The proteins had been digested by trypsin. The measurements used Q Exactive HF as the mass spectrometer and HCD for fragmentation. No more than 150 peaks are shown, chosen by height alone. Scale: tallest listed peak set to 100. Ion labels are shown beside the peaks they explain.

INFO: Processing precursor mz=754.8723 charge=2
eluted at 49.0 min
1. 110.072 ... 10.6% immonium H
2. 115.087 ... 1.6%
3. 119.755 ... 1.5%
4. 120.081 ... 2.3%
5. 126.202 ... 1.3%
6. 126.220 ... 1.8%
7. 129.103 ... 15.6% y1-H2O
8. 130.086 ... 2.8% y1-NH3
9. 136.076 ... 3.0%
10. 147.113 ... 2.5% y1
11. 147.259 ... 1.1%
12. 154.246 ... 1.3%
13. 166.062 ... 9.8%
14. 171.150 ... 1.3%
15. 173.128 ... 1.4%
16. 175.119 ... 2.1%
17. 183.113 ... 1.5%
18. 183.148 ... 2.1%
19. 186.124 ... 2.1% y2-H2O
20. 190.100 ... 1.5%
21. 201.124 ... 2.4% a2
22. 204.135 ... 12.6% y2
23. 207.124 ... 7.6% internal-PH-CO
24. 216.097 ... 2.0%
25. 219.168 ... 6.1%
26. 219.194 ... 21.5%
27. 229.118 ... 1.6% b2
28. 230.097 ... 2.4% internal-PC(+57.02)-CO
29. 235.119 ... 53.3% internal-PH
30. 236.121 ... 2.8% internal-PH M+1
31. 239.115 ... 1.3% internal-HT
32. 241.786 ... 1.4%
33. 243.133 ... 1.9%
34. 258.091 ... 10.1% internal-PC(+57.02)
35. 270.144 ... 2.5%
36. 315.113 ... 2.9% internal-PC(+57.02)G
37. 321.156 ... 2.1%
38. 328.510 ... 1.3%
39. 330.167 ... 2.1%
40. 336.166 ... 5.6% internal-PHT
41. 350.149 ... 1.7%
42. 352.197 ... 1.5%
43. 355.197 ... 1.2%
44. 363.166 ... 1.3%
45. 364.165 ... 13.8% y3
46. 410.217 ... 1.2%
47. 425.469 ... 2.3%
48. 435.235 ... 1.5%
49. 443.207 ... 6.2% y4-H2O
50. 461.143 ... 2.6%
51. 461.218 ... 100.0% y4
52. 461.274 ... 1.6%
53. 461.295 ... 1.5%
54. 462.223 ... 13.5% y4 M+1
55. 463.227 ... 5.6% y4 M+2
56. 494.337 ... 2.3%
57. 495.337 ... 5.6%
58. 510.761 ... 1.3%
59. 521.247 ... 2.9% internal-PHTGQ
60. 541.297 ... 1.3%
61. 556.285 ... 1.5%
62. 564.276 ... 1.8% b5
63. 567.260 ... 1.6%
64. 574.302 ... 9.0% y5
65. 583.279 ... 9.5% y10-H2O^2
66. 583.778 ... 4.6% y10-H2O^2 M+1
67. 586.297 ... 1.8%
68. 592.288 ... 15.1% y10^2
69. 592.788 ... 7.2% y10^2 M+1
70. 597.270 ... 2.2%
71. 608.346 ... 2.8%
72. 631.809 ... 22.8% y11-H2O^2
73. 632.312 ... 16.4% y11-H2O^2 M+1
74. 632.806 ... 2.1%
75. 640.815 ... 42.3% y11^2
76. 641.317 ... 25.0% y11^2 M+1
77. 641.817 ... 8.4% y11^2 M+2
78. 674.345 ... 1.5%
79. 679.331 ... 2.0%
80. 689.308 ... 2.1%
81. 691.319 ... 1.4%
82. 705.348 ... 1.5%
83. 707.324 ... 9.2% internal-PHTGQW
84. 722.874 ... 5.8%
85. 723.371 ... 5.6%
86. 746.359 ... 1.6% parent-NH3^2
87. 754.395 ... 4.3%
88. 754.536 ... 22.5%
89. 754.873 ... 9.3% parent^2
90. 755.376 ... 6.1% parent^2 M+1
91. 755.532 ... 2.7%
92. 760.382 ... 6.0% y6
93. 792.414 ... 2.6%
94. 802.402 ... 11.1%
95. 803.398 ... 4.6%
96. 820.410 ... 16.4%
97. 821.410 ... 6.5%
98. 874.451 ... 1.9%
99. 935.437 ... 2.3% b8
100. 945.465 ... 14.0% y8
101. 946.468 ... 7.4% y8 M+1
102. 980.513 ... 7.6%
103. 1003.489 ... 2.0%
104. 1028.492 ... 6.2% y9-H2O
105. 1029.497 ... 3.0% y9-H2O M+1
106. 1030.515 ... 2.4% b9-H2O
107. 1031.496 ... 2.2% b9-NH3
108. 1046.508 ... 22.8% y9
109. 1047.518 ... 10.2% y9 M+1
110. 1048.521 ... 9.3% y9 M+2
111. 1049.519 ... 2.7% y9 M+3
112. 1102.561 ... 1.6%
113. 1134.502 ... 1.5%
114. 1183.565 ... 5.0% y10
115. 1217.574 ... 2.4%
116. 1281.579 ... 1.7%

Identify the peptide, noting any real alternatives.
{"LDPHTGQWLPC(+57.02)GK": 0.99}

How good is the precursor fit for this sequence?
Theoretical m/z 754.8694; mass error +3.9 ppm.